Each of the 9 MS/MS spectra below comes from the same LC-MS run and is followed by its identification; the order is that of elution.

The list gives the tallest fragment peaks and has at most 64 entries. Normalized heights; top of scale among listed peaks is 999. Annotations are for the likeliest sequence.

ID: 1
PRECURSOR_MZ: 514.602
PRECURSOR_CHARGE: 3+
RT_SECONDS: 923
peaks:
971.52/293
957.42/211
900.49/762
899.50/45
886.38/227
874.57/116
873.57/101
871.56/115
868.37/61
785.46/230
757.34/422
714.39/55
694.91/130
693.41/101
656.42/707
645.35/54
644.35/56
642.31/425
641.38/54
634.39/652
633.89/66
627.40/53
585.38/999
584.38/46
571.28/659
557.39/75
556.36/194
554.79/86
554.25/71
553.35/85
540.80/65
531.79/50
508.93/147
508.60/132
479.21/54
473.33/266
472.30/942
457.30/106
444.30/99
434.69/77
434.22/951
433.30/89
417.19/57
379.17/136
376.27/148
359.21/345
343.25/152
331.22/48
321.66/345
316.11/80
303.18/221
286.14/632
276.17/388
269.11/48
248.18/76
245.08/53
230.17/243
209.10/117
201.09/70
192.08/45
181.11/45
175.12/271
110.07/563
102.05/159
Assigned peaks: 175.12 is y1 | 303.18 is y2 | 434.22 is y3 | 571.28 is y4 | 286.14 is y4++ | 642.31 is y5 | 321.66 is y5++ | 757.34 is y6 | 379.17 is y6++ | 886.38 is y7 | 957.42 is y8 | 479.21 is y8++ | 359.21 is b1 | 472.30 is b2 | 585.38 is b3 | 656.42 is b4 | 785.46 is b5 | 900.49 is b6 | 971.52 is b7 | 554.79 is b8++ | 417.19 is y3-NH3 | 554.25 is y4-NH3 | 868.37 is y7-H2O | 434.69 is y7-H2O++ | 331.22 is a1 | 444.30 is a2 | 557.39 is a3 | 508.60 is precursor-H2O+++ | 181.11 is internal AH-CO | 201.09 is internal AE | 209.10 is internal AH | 245.08 is internal ED | 269.11 is internal HM | 316.11 is internal AED | 102.05 is Imm-E | 110.07 is Imm-H | 230.17 is intact tag | 508.93 is precursor-H2O+++ isotope
Possible identities: {"[TMT6plex]-ELLAEDAHMQR": "confident, 99%"}
Backbone bonds with an ion: 10 of 10

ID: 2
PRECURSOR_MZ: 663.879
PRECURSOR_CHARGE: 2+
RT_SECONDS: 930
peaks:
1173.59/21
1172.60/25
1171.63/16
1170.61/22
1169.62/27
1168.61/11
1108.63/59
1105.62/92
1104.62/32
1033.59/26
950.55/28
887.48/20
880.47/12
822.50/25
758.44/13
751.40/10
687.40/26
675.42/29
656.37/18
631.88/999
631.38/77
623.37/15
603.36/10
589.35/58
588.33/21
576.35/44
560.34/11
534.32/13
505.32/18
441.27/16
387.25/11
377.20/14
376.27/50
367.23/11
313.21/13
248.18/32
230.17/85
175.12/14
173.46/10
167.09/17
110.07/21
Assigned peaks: 376.27 is y1 | 505.32 is y2 | 576.35 is y3 | 675.42 is y4 | 822.50 is y5 | 950.55 is y6 | 377.20 is b1 | 751.40 is b4 | 441.27 is b2-CH4SO | 588.33 is b3-CH4SO | 687.40 is b4-CH4SO | 758.44 is b5-CH4SO | 887.48 is b6-CH4SO | 631.88 is precursor-CH4SO++ | 230.17 is intact tag
Possible identities: {"[TMT6plex]-M[Oxidation]QFVAEK[TMT6plex]": "fairly confident, 90%"}
Backbone bonds with an ion: 6 of 6

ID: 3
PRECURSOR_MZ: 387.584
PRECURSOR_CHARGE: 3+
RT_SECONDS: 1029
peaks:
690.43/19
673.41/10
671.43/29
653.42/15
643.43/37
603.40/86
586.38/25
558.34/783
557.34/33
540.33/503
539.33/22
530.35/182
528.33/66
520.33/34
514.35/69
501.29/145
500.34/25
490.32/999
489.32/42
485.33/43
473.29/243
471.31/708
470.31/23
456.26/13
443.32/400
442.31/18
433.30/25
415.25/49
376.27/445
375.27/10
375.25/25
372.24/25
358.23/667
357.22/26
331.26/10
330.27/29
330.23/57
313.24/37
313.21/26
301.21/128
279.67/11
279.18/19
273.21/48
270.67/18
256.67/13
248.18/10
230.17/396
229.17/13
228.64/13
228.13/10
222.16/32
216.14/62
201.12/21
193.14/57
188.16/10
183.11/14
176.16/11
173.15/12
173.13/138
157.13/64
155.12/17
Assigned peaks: 376.27 is y1 | 490.32 is y2 | 603.40 is y3 | 690.43 is y4 | 301.21 is b1 | 358.23 is b2 | 471.31 is b3 | 558.34 is b4 | 671.43 is b5 | 473.29 is y2-NH3 | 586.38 is y3-NH3 | 673.41 is y4-NH3 | 540.33 is b4-H2O | 653.42 is b5-H2O | 273.21 is a1 | 330.23 is a2 | 443.32 is a3 | 530.35 is a4 | 643.43 is a5 | 173.13 is internal IS-CO | 183.11 is internal IS-H2O | 201.12 is internal IS | 228.13 is internal LN | 230.17 is intact tag
Possible identities: {"[TMT6plex]-AGISLNK[TMT6plex]": "confident, 99%"}
Backbone bonds with an ion: 6 of 6

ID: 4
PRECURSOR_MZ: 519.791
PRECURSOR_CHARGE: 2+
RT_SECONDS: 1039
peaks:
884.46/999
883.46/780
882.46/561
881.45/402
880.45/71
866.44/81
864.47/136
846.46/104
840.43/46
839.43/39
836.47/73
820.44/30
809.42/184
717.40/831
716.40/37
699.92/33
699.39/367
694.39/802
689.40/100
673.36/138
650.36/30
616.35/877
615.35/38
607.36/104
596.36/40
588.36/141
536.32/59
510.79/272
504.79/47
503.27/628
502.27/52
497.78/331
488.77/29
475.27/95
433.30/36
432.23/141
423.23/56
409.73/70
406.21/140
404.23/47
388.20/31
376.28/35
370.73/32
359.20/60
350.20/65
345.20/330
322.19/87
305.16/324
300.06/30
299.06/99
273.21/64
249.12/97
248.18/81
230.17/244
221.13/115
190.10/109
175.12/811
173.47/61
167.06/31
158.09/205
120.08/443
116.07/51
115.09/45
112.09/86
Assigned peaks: 175.12 is y1 | 322.19 is y2 | 423.23 is y3 | 536.32 is y4 | 607.36 is y5 | 694.39 is y6 | 345.20 is b1 | 432.23 is b2 | 503.27 is b3 | 616.35 is b4 | 717.40 is b5 | 864.47 is b6 | 158.09 is y1-NH3 | 305.16 is y2-NH3 | 406.21 is y3-NH3 | 699.39 is b5-H2O | 846.46 is b6-H2O | 404.23 is a2 | 475.27 is a3 | 588.36 is a4 | 689.40 is a5 | 836.47 is a6 | 510.79 is precursor-H2O++ | 221.13 is internal TF-CO | 249.12 is internal TF | 112.09 is Imm-R-NH3 | 120.08 is Imm-F | 230.17 is intact tag
Possible identities: {"[TMT6plex]-DSALTFR": "confident, 99%"}
Backbone bonds with an ion: 6 of 6

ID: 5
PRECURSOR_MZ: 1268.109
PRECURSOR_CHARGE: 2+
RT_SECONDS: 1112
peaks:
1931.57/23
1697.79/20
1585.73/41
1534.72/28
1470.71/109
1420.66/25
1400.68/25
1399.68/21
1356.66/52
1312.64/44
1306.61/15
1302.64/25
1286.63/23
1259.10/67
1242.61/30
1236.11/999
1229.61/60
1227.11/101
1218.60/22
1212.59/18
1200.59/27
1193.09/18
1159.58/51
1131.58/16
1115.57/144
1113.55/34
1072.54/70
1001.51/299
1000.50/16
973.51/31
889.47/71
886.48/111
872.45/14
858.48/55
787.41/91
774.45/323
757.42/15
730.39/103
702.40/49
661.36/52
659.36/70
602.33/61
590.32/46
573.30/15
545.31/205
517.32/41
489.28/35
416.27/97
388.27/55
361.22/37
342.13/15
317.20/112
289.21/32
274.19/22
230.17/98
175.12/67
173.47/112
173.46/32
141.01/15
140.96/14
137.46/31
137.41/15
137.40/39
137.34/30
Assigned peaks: 175.12 is y1 | 274.19 is y2 | 361.22 is y3 | 489.28 is y4 | 590.32 is y5 | 661.36 is y6 | 774.45 is y7 | 889.47 is y8 | 1115.57 is y10 | 1229.61 is y11 | 1534.72 is y14 | 317.20 is b1 | 416.27 is b2 | 545.31 is b3 | 602.33 is b4 | 659.36 is b5 | 730.39 is b6 | 787.41 is b7 | 886.48 is b8 | 1001.51 is b9 | 1072.54 is b10 | 1159.58 is b11 | 1306.61 is b12 | 1420.66 is b13 | 573.30 is y5-NH3 | 757.42 is y7-NH3 | 1000.50 is y9-H2O | 1312.64 is y12-CH4SO | 1399.68 is y13-CH4SO | 1470.71 is y14-CH4SO | 1242.61 is b12-CH4SO | 1356.66 is b13-CH4SO | 1697.79 is b16-CH4SO | 289.21 is a1 | 388.27 is a2 | 517.32 is a3 | 702.40 is a6 | 858.48 is a8 | 973.51 is a9 | 1131.58 is a11 | 1236.11 is precursor-CH4SO++ | 1259.10 is precursor-H2O++ | 342.13 is internal PED | 230.17 is intact tag | 1400.68 is y13-CH4SO isotope
Possible identities: {"[TMT6plex]-SVEGGAGVDASM[Oxidation]NPEDLATQSVR": "confident, 99%"}
Backbone bonds with an ion: 21 of 22

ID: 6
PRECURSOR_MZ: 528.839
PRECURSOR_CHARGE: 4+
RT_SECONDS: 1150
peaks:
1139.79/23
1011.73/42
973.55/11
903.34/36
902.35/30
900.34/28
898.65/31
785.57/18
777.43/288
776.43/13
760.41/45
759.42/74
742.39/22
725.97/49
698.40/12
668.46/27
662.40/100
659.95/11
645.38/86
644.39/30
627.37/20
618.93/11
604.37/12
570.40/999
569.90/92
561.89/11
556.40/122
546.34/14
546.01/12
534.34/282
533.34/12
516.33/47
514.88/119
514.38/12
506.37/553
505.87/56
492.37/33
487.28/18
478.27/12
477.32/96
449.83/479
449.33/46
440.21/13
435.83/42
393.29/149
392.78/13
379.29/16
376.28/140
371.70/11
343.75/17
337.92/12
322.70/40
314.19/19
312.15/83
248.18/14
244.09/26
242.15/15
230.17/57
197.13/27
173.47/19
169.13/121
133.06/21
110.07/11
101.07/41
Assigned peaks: 376.28 is y1 | 477.32 is y2 | 534.34 is y3 | 662.40 is y4 | 777.43 is y5 | 973.55 is y7 | 487.28 is y7++ | 343.75 is b2++ | 785.57 is b3 | 393.29 is b3++ | 898.65 is b4 | 449.83 is b4++ | 1011.73 is b5 | 506.37 is b5++ | 1139.79 is b6 | 570.40 is b6++ | 618.93 is b7++ | 668.46 is b8++ | 725.97 is b9++ | 516.33 is y3-H2O | 644.39 is y4-H2O | 645.38 is y4-NH3 | 322.70 is y4-H2O++ | 759.42 is y5-H2O | 478.27 is y7-H2O++ | 561.89 is b6-NH3++ | 659.95 is b8-NH3++ | 169.13 is internal PV-CO | 197.13 is internal PV | 242.15 is internal IQ | 244.09 is internal DQ | 312.15 is internal PVD | 440.21 is internal QPVD | 101.07 is Imm-Q | 230.17 is intact tag
Possible identities: {"[TMT6plex]-K[TMT6plex]VVIIQPVDQGTK[TMT6plex]": "confident, 99%"}
Backbone bonds with an ion: 11 of 12

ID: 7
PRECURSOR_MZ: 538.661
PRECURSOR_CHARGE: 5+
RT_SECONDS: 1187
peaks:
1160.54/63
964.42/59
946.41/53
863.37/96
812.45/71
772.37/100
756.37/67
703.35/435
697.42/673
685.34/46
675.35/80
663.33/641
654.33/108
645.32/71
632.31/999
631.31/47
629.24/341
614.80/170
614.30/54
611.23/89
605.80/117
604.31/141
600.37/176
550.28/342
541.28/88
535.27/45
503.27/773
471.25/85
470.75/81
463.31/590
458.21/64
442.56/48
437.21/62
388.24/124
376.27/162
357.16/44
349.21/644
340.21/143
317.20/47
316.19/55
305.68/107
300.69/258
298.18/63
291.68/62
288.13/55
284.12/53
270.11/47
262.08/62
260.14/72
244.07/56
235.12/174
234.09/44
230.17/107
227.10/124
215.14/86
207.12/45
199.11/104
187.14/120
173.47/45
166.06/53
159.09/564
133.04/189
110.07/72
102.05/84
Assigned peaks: 376.27 is y1 | 463.31 is y2 | 600.37 is y3 | 300.69 is y3++ | 697.42 is y4 | 349.21 is y4++ | 812.45 is y5 | 471.25 is y6++ | 550.28 is y8++ | 614.80 is y9++ | 663.33 is y10++ | 442.56 is y10+++ | 756.37 is y11++ | 317.20 is b1 | 388.24 is b2 | 503.27 is b3 | 632.31 is b4 | 703.35 is b5 | 863.37 is b6 | 964.42 is b7 | 291.68 is y3-H2O++ | 340.21 is y4-H2O++ | 541.28 is y8-H2O++ | 605.80 is y9-H2O++ | 654.33 is y10-H2O++ | 614.30 is b4-H2O | 685.34 is b5-H2O | 946.41 is b7-H2O | 1160.54 is b9-H2O | 604.31 is a4 | 675.35 is a5 | 187.14 is internal TL-CO | 199.11 is internal PE-CO | 207.12 is internal PH-CO | 215.14 is internal TL | 227.10 is internal PE | 234.09 is internal C[Carbamidomethyl]T-CO | 235.12 is internal PH | 244.07 is internal C[Carbamidomethyl]T-H2O | 260.14 is internal TW-CO | 262.08 is internal C[Carbamidomethyl]T | 284.12 is internal PEG | 288.13 is internal TW | 298.18 is internal TLT-H2O | 316.19 is internal TLT | 629.24 is internal PEGTED | 102.05 is Imm-E | 110.07 is Imm-H | 133.04 is Imm-C(cam) | 159.09 is Imm-W | 230.17 is intact tag
Possible identities: {"[TMT6plex]-SADEAC[Carbamidomethyl]TLTWPEGTEDPHSK[TMT6plex]": "confident, 99%"}
Backbone bonds with an ion: 17 of 19

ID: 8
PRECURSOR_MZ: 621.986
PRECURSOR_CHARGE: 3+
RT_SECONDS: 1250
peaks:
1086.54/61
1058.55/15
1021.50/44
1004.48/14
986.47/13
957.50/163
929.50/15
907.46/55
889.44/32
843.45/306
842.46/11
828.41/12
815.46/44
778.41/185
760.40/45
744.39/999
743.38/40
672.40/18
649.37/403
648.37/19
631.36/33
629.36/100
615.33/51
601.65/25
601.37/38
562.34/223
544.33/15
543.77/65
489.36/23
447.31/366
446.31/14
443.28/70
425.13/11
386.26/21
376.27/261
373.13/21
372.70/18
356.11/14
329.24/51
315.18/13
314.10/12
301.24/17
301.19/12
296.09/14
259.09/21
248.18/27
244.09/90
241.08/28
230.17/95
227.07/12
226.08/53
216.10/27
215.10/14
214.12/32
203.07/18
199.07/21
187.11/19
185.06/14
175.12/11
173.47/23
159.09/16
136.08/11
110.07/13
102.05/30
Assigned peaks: 376.27 is y1 | 447.31 is y2 | 562.34 is y3 | 649.37 is y4 | 778.41 is y5 | 907.46 is y6 | 1021.50 is y7 | 329.24 is b1 | 386.26 is b2 | 443.28 is b3 | 629.36 is b4 | 744.39 is b5 | 843.45 is b6 | 957.50 is b7 | 1086.54 is b8 | 544.33 is y3-H2O | 631.36 is y4-H2O | 760.40 is y5-H2O | 889.44 is y6-H2O | 301.24 is a1 | 601.37 is a4 | 815.46 is a6 | 929.50 is a7 | 1058.55 is a8 | 185.06 is internal SD-H2O | 187.11 is internal DV-CO | 203.07 is internal SD | 214.12 is internal VN | 215.10 is internal DV | 216.10 is internal NE-CO | 226.08 is internal NE-H2O | 241.08 is internal EE-H2O | 244.09 is internal NE | 259.09 is internal EE | 373.13 is internal NEE | 102.05 is Imm-E | 159.09 is Imm-W | 230.17 is intact tag
Possible identities: {"[TMT6plex]-VGGWDVNEESDAK[TMT6plex]": "confident, 99%"}
Backbone bonds with an ion: 12 of 12

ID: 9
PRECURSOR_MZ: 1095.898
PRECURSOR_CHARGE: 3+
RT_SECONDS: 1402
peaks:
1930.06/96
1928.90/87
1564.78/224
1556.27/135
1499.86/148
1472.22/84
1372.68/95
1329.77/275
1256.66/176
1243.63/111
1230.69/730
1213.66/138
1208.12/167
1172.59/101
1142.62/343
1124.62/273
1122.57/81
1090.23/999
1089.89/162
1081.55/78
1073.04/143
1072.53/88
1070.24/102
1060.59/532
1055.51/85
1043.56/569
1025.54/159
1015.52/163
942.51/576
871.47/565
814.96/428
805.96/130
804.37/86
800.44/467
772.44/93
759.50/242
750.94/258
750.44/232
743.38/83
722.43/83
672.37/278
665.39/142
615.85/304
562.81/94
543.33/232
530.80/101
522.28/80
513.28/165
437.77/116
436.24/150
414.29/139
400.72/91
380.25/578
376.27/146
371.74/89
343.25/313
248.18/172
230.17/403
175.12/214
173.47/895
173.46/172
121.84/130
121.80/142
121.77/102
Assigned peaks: 175.12 is y1 | 759.50 is y4 | 380.25 is y4++ | 437.77 is y5++ | 1060.59 is y7 | 530.80 is y7++ | 1230.69 is y9 | 615.85 is y9++ | 1329.77 is y10 | 665.39 is y10++ | 1499.86 is y12 | 750.44 is y12++ | 814.96 is y13++ | 1015.52 is y17++ | 1072.53 is y18++ | 1172.59 is y20++ | 1208.12 is y21++ | 1243.63 is y22++ | 1472.22 is y26++ | 343.25 is b1 | 414.29 is b2 | 543.33 is b3 | 672.37 is b4 | 800.44 is b5 | 871.47 is b6 | 942.51 is b7 | 1043.56 is b8 | 1142.62 is b9 | 1256.66 is b10 | 1556.27 is b26++ | 371.74 is y4-NH3++ | 522.28 is y7-NH3++ | 1213.66 is y9-NH3 | 805.96 is y13-H2O++ | 1025.54 is b8-H2O | 1124.62 is b9-H2O | 772.44 is a5 | 1089.89 is precursor-H2O+++ | 1090.23 is precursor-NH3+++ | 230.17 is intact tag | 750.94 is y12++ isotope | 1073.04 is y18++ isotope
Possible identities: {"[TMT6plex]-LAEEQAATVNGNDDEGLVGIGEDNK[TMT6plex]LR": "confident, 99%"}
Backbone bonds with an ion: 18 of 26

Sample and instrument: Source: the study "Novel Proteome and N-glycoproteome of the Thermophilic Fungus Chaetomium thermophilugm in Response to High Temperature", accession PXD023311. The sample originates from Thermochaetoides thermophila. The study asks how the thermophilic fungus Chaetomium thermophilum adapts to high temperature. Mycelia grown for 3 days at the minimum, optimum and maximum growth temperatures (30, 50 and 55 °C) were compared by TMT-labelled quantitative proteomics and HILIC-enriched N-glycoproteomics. Mycelium ground in liquid nitrogen, phenol extraction, trypsin digestion, TMT-10plex labelling, high-pH reversed-phase fractionation; HILIC glycopeptide enrichment with PNGase F deglycosylation; nanoLC-MS/MS data-dependent acquisition on Orbitrap. Sample details: strain: CGMCC 3.17990; material: mycelium; medium: CCM medium; time: 3 days growth; temperature: 30, 50 and 55 °C mixed in one TMT set; fraction: 3. The digesting enzyme was trypsin. How were the spectra acquired? On Q Exactive Plus, using HCD.